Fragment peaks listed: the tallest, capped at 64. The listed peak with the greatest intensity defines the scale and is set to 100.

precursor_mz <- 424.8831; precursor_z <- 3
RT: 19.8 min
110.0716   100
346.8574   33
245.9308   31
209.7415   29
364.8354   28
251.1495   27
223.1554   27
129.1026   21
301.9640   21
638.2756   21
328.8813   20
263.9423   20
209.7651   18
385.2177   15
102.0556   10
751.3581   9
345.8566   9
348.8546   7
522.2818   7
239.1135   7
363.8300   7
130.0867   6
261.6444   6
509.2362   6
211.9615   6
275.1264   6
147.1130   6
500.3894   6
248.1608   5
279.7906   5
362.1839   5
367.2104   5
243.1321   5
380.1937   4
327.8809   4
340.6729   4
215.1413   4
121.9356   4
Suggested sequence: HIEEELHHTK (secure)
Modifications: none
Calculated monoisotopic mass: 1271.6258 Da
Error: +1.3 ppm
Stretches of unproven order: H1-I2
Marked peaks:
102.0556	Imm-E
110.0716	Imm-H
129.1026	y1-H2O
130.0867	y1-NH3
147.1130	y1
215.1413	int. IE-CO
223.1554	a2
239.1135	int. HT
243.1321	int. IE
248.1608	y2
251.1495	b2
261.6444	y4^2
275.1264	int. HH
362.1839	b3-H2O
367.2104	y3-H2O
380.1937	b3
385.2177	y3
509.2362	b4
522.2818	y4
638.2756	b5
751.3581	b6

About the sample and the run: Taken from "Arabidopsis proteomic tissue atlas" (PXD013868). Taxonomy: Arabidopsis thaliana. Sample conditions: strain: Columbia-0; genotype: wild type. Proteolytic enzyme: trypsin. The peptide ions were fragmented by HCD; the mass spectrometer was Q Exactive HF.